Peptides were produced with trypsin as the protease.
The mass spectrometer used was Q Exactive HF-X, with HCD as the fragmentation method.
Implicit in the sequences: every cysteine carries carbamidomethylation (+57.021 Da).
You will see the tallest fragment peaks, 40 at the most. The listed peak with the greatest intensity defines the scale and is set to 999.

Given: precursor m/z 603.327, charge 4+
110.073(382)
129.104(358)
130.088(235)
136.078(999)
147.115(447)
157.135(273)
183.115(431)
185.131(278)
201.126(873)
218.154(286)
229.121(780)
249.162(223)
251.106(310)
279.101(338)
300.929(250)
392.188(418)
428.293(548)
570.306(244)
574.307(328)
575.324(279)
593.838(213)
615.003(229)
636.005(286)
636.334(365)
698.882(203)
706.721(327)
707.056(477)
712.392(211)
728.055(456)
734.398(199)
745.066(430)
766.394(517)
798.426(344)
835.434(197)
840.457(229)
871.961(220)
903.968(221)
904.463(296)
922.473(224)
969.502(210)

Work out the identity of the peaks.
y1 +K = 147.115; y2 +A = 218.154; y4 +PL = 428.293; y5 +M(ox) = 575.324; y6 +H = 712.392; y7 +Q = 840.457; y8 +E = 969.502; y10^2 +GL = 570.306; y15^2 = 835.434; y16^2 +H = 903.968; y17^3 +V = 636.005; y19^3 +YI = 728.055; y20^3 +D = 766.394; b2 +ID = 229.121; b3 +Y = 392.188; b11^2 = 636.334; y1-H2O = 129.104; y1-NH3 = 130.088; a2 = 201.126; int. AL-CO = 157.135; int. AL = 185.131; int. DY-CO = 251.106; int. DY = 279.101; immonium H = 110.073; immonium Y = 136.078; y16^2 iso1 = 904.463

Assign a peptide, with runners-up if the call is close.
IDYIVHQM(ox)ALAGLEQHM(ox)PLAK (prob. 90%)

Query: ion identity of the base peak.
Ion immonium Y is the peak at m/z 136.078: the immonium ion of tyrosine.

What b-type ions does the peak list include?
b2, b3 and b11.

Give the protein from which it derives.
Aldehyde-alcohol dehydrogenase (CKN69_12380, A0A2R8A1J6, Carnobacterium divergens), residues 42 to 62.

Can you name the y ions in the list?
y1, y2, y4, y5, y6, y7, y8, y10, y15, y16, y17, y19 and y20.